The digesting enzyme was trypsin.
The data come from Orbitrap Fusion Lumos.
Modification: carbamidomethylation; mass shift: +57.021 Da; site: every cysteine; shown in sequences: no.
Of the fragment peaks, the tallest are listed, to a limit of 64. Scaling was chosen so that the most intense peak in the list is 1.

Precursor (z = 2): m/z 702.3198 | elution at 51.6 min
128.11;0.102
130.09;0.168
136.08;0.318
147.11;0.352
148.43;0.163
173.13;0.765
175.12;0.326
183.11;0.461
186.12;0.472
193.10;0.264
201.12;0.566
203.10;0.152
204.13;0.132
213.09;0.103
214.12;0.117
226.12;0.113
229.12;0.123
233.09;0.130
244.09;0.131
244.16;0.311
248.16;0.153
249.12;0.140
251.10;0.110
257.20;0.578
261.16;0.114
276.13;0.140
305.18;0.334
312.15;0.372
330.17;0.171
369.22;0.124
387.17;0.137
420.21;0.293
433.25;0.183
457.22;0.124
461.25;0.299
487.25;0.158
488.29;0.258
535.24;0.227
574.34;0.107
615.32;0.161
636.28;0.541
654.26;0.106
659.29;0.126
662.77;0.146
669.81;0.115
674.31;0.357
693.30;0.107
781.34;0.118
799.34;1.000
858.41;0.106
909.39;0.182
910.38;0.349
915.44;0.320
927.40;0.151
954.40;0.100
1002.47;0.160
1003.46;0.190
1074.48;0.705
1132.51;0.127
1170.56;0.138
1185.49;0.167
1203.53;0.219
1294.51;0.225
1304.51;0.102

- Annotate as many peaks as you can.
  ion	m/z
y1-NH3	130.09
imm(Y)	136.08
y1	147.11
a2	173.13
b2-H2O	183.11
b2	201.12
y2	248.16
internal-FQ	276.13
y3	305.18
b3-H2O	312.15
b3	330.17
y4	420.21
y5	535.24
y6	636.28
y7-H2O	781.34
y7	799.34
y8-H2O	909.39
y8-NH3	910.38
y8	927.40
y9	1074.48

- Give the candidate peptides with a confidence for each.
  VTEFQYTDDGTK (confidence 99%)

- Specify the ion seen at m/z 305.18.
  The signal at m/z 305.18 corresponds to y3, namely the last 3 residues (GTK), charge 1+.

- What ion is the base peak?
  m/z 799.34 represents y7, namely the last 7 residues (YTDDGTK), charge 1+.

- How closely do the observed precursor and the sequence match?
  Using the theoretical m/z of 702.3199, one obtains an error of -0.1 ppm.

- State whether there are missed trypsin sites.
  The peptide contains none.